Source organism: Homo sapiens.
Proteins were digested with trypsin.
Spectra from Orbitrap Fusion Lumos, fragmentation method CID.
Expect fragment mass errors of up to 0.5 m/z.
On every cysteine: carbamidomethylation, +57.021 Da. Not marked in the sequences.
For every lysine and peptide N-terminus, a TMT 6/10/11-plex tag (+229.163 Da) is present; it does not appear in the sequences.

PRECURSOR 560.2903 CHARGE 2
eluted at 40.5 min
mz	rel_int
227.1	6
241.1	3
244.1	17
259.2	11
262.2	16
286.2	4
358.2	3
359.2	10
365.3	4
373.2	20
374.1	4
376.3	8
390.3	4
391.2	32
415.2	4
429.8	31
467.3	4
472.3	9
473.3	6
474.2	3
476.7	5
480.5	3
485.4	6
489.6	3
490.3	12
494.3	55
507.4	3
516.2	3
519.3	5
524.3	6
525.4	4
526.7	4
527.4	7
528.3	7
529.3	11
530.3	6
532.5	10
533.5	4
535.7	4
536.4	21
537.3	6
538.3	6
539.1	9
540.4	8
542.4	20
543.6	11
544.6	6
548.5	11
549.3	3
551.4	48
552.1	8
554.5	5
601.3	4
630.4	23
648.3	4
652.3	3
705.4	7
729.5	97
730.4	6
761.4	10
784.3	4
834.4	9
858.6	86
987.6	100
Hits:
  ELGTVEEN (confidence 99%)
Precursor mass error: +0.2 ppm
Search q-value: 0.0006
Source protein: Raftlin (RFTN1, Q14699)
Location: 571-578
Taxon: Homo sapiens
Neutral mass: 1118.566 Da
Order not shown by the fragments: none
Annotated peaks: b7 = 987.6, b5 = 729.5, b6 = 858.6, prec-H2O 2+ = 551.4, y3 = 391.2, b4 = 630.4, y3-H2O = 373.2, y2-H2O = 244.1, y2 = 262.2, y4 = 490.3, b3 = 529.3, y7 = 761.4, b1 = 359.2, b2 = 472.3, b5 isotope = 730.4, y6 = 648.3